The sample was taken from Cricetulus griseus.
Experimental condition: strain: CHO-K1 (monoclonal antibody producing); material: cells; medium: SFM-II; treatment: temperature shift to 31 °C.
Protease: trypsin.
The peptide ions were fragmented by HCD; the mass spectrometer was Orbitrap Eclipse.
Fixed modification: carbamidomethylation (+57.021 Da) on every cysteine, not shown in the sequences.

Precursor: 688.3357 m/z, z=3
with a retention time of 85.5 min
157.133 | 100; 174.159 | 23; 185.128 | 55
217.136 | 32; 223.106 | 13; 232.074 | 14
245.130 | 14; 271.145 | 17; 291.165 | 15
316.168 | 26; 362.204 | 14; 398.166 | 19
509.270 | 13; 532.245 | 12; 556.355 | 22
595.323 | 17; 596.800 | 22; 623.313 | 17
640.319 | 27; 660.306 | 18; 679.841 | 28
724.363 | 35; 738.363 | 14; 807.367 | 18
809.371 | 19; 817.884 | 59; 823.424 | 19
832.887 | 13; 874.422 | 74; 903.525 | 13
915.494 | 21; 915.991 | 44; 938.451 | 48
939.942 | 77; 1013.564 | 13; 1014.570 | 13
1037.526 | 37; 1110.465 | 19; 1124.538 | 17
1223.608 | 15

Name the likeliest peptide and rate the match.
ALMLCGGHSVVDVTNFAGSK
Estimated confidence: 0.99

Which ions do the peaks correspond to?
157.13 → a2
939.94 → y18²⁺
874.42 → y17²⁺
817.88 → y16²⁺
185.13 → b2
938.45 → y9
1037.53 → y10
724.36 → y7
217.14 → int(LM-CO)
316.17 → b3
823.42 → y8
809.37 → y16-NH3²⁺
623.31 → y6
291.17 → y3
1223.61 → y12
245.13 → int(LM)
362.20 → y4
509.27 → y5